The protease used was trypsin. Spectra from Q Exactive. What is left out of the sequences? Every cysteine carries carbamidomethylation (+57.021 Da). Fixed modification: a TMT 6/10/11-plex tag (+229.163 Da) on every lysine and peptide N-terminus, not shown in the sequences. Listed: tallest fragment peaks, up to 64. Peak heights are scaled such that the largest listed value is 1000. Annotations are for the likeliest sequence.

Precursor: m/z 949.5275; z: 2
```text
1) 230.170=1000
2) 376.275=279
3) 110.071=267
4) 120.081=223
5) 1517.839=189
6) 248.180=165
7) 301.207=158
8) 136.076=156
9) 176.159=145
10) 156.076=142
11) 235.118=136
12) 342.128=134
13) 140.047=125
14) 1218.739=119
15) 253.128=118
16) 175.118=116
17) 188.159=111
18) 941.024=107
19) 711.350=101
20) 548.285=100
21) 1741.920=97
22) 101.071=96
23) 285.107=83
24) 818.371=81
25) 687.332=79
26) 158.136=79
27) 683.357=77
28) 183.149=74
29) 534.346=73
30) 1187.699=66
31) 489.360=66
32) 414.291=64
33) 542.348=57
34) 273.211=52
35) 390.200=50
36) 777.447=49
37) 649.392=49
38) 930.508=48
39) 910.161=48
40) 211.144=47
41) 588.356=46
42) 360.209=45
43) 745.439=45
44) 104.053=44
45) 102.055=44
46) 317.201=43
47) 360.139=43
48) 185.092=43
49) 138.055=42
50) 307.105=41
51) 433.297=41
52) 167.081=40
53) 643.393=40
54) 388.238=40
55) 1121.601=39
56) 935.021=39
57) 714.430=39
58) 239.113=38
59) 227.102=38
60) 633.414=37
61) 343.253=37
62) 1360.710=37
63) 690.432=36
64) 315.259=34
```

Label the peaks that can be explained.
Q immonium at 101.071 | Y immonium at 136.076 | cleaved tag at 230.170 | b1 at 317.201 | y1 at 376.275 | y2 at 489.360 | b4 at 548.285 | y3 at 649.392 | a5 at 683.357 | b5 at 711.350 | y4 at 777.447 | b9 at 1121.601 | y8 at 1187.699

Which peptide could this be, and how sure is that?
* SGSSYPSLLQCLK [0.99]

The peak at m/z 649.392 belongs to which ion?
m/z 649.392: y3, the last 3 residues (CLK), charge 1+.

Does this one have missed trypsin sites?
Zero missed sites.

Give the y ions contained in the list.
y1, y2, y3, y4 and y8.